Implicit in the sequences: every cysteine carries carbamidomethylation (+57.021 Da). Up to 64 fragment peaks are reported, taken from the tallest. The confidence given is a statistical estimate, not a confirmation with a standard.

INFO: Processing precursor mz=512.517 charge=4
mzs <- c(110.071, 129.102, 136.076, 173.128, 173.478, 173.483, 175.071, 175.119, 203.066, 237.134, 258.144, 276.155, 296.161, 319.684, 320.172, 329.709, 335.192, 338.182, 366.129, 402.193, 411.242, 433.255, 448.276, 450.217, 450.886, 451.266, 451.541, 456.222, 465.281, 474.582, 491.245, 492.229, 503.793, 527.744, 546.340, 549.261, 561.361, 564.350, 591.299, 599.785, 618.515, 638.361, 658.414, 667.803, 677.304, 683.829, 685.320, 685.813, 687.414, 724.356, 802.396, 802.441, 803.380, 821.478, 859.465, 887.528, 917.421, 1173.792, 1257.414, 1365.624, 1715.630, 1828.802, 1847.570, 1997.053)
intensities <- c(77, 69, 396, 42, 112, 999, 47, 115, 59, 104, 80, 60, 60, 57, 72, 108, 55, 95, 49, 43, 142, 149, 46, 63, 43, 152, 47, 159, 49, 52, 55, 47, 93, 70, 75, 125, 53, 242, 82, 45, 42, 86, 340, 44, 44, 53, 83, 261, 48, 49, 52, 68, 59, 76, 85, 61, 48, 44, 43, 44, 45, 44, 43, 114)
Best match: VHTILISTQHNPDVTN[+0.9840]EK
Probability correct: 95%
Competing matches: none found
PTMs: deamidation on N16
Molecular formula: C88H143N25O31
Explained intensity: 27%
Observed mass: 2046.039 Da
Order not shown by the fragments: V1-H2, S7-Q9, P12-D13, T15-N16, E17-K18
Peaks accounted for: 110.07 is imm(H), 129.10 is y1-H2O, 237.13 is b2, 258.14 is y2-H2O, 276.16 is y2, 320.17 is b3-H2O, 338.18 is b3, 402.19 is y7 2+, 451.27 is b4, 465.28 is internal HTIL, 492.23 is y4, 527.74 is y9 2+, 546.34 is b5-H2O, 564.35 is b5, 591.30 is y5, 677.30 is y12-NH3 2+, 685.81 is y12 2+, 803.38 is y7, 917.42 is y8

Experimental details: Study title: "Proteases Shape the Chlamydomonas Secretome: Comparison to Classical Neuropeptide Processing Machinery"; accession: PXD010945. The material is from Chlamydomonas reinhardtii. The sample: material: soluble secretome of mating gametes; extract: SDS-PAGE gel slice, tryptic digest. The digesting enzyme was trypsin. Spectra were acquired by HCD fragmentation; the instrument was Orbitrap Fusion.